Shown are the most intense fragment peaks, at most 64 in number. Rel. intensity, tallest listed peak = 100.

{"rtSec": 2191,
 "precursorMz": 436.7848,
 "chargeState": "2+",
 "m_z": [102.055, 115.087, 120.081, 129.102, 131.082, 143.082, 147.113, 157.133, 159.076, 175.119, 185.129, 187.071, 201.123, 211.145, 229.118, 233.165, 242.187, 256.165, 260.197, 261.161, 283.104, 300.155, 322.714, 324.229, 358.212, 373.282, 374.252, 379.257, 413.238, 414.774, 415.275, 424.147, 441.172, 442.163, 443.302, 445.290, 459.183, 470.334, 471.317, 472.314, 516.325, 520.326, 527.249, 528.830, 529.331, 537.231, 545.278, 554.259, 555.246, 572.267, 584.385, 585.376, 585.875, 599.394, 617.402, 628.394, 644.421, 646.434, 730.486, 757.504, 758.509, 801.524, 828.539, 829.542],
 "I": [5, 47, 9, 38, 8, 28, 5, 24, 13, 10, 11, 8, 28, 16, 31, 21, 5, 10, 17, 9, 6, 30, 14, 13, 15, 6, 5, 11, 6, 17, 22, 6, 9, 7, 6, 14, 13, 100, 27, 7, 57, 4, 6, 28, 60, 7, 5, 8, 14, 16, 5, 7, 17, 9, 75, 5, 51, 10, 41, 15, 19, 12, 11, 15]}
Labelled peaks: 147.113 -> y1 +K, 260.197 -> y2 +L, 373.282 -> y3 +L, 470.334 -> y4 +P, 617.402 -> y5 +F, 730.486 -> y6 +I, 801.524 -> y7 +A, 143.082 -> b2 +AA, 256.165 -> b3 +I, 129.102 -> y1-H2O, 242.187 -> y2-H2O, 115.087 -> a2, 324.229 -> internal PLL, 358.212 -> internal IFP, 120.081 -> imm(F)
Proposed peptide: AAIFPLLK (prob. 99%)
Modifications: none | Calculated mass: 871.5531 Da | Mass error: +2.2 ppm | Intensity explained: 36% | Measured neutral mass: 871.555 Da | Residues the ladder does not order: none
Probably mixed in: TGEGNLLDLAIKAAKAR (4+), giving 159.076 -> b2, 175.119 -> y1, 374.252 -> y3, 445.290 -> y4, 459.183 -> b5, 516.325 -> y5, 572.267 -> b6, 644.421 -> y6, 757.504 -> y7, 828.539 -> y8

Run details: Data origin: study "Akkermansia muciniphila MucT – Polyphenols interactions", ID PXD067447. Organism of origin: Akkermansia muciniphila ATCC BAA-835. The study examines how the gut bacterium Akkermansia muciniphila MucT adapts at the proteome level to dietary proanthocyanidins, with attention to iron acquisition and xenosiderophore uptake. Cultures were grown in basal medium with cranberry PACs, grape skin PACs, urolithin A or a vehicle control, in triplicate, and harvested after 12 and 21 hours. The enzyme used for digestion was trypsin. Note that the data were acquired on Orbitrap Exploris 480 with HCD fragmentation.